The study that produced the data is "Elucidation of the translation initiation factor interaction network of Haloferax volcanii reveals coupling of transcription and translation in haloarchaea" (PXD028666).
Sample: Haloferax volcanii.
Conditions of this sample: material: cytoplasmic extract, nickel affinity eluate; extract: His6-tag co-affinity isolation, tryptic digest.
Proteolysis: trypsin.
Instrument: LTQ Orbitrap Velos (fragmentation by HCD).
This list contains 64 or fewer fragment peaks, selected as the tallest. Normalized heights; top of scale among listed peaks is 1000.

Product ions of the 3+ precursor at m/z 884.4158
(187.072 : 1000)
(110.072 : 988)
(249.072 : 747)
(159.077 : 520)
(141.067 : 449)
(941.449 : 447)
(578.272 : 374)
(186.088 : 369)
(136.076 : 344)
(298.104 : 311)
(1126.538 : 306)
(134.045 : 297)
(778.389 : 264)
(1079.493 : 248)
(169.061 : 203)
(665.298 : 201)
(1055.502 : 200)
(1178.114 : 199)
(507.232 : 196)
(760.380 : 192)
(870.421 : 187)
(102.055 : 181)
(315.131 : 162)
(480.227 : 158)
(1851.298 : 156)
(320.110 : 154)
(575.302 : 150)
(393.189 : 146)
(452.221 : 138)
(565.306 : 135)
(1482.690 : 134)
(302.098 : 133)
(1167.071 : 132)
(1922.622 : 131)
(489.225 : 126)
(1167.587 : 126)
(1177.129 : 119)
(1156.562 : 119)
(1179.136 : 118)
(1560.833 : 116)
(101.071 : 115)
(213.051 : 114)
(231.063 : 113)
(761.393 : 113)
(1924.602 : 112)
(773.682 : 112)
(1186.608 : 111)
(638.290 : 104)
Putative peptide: ANPSHASLYNALQDVLHSVQGEADD 99%
Modifications: none | Calculated monoisotopic mass: 2650.2259 Da | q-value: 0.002 | Termini: one end was not made by the enzyme
Assigned peaks:
y1 134.045
y2 249.072
y3 320.110
b2 186.088
b5 507.232
b6 578.272
b7 665.298
b8 778.389
b9 941.449
b10 1055.502
b11 1126.538
b14 1482.690
y2-H2O 231.063
y3-H2O 302.098
b2-NH3 169.061
b5-H2O 489.225
b8-H2O 760.380
int. AS-H2O 141.067
int. AS 159.077
int. GE 187.072
int. QGE 315.131
int. PSHA 393.189
int. HSVQ 452.221
int. PSHAS 480.227
immonium Q 101.071
immonium E 102.055
immonium H 110.072
immonium Y 136.076
b8-H2O iso1 761.393